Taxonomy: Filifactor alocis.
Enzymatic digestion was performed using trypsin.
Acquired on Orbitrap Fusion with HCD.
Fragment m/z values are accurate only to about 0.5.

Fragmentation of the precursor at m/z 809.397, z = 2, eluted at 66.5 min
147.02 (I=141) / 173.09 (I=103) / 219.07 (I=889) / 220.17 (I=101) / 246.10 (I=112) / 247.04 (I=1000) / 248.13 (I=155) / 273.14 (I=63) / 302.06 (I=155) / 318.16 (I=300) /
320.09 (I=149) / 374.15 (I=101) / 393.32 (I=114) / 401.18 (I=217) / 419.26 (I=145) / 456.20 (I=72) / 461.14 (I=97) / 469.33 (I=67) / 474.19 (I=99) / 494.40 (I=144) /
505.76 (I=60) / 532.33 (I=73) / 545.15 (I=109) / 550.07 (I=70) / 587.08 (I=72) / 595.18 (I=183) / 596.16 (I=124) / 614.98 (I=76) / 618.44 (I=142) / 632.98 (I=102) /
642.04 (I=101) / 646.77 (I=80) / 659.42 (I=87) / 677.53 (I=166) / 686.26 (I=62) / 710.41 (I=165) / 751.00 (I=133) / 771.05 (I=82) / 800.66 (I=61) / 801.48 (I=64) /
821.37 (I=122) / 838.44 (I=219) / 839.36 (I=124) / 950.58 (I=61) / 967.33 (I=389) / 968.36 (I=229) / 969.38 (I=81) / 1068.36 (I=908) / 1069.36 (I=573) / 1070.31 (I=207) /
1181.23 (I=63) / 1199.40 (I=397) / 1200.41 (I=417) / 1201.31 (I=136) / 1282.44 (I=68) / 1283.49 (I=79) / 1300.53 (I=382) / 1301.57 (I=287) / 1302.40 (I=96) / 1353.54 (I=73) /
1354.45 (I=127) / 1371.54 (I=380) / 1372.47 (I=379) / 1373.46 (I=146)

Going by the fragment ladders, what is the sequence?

Precursor m/z 809.397 at 2+ works out to 1616.779 Da neutral mass.

The y ions, taken from the C-terminus, build up from water plus a proton (19.018):
y1 147.02: +128.00 = K/Q
y2 246.10: +99.08 = V
y3 393.32: +147.22 = F
y4 494.40: +101.08 = T
y5 595.18: +100.78 = T
y6 710.41: +115.23 = D
y7 838.44: +128.03 = K/Q
y8 967.33: +128.89 = E
y9 1068.36: +101.03 = T
y10 1199.40: +131.04 = M
y11 1300.53: +101.13 = T
y12 1371.54: +71.01 = A
From the last y ion to the intact peptide (MH+): 246.25 = a gap consistent with D + M, or F + V, or M(+15.99) + V

b series, N-terminal residue first, counted from a proton (1.007):
b2 247.04: +246.03 = a gap consistent with D + M, or F + V, or M(+15.99) + V
b3 318.16: +71.12 = A
b4 419.26: +101.10 = T
b5 550.07: +130.81 = M

Putting the steps together: [246.03 Da]ATMTE(K/Q)DTTFV(K/Q). This is not a full sequence.

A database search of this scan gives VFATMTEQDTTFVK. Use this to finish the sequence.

VF weighs 246.137, for the gap of 246.03.
Its calculated mass is 1616.776 Da, and the precursor gives 1616.779.

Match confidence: very high
Ions assigned:
y1+ 147.02
a2+ 219.07
y2+ 246.10
b2+ 247.04
b3+ 318.16
y3+ 393.32
b4-H2O+ 401.18
b4+ 419.26
y4+ 494.40
b5-H2O+ 532.33
b5+ 550.07
y5+ 595.18
y12++ 686.26
y6+ 710.41
y13-H2O++ 751.00
y7-NH3+ 821.37
y7+ 838.44
y7+ isotope 839.36
y8+ 967.33
y8+ isotope 968.36
y9+ 1068.36
y9+ isotope 1069.36
y10+ 1199.40
y11-H2O+ 1282.44
y11-NH3+ 1283.49
y11+ 1300.53
y11+ isotope 1301.57
y12-H2O+ 1353.54
b12-H2O+ or y12-NH3+ 1354.45
y12+ 1371.54